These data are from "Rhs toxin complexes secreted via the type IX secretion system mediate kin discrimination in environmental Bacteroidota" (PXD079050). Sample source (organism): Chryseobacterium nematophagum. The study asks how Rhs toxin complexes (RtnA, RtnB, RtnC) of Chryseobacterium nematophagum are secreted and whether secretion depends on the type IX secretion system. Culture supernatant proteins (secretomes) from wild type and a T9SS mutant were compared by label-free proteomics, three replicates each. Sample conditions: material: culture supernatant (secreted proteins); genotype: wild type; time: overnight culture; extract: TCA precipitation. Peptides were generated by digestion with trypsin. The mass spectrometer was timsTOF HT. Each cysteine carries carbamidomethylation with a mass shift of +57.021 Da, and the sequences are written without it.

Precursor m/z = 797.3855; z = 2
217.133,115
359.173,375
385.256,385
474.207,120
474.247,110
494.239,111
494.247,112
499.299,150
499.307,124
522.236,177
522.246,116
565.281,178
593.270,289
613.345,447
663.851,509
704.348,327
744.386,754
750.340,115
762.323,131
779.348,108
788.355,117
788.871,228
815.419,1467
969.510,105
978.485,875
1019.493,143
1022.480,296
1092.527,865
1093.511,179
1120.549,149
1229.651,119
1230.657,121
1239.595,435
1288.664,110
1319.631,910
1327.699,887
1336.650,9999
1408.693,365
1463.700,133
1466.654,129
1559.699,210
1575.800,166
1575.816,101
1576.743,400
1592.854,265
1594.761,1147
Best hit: WAPFNYAMNNPIR
Confidence in the match: 0.99
Modified residues: none
Mass error: +0.4 ppm
Explained intensity: 73%
Cleavages seen: 10 of 12
Protein: RHS repeat-associated core domain-containing protein (D1632_05400, A0A3M7LE95)
Location: 888-900
Organism: Chryseobacterium nematophagum
Measured neutral mass: 1592.756 Da
Order not shown by the fragments: P11-R13
Assignments: [(359.173, "internal PFN"), (385.256, "y3"), (499.299, "y4"), (522.236, "internal PFNY"), (593.270, "internal PFNYA"), (613.345, "y5"), (704.348, "y12^2+"), (744.386, "y6"), (762.323, "b6-17"), (779.348, "b6"), (788.871, "precursor-17^2+"), (815.419, "y7"), (978.485, "y8"), (1092.527, "y9"), (1239.595, "y10"), (1319.631, "y11-17"), (1336.650, "y11")]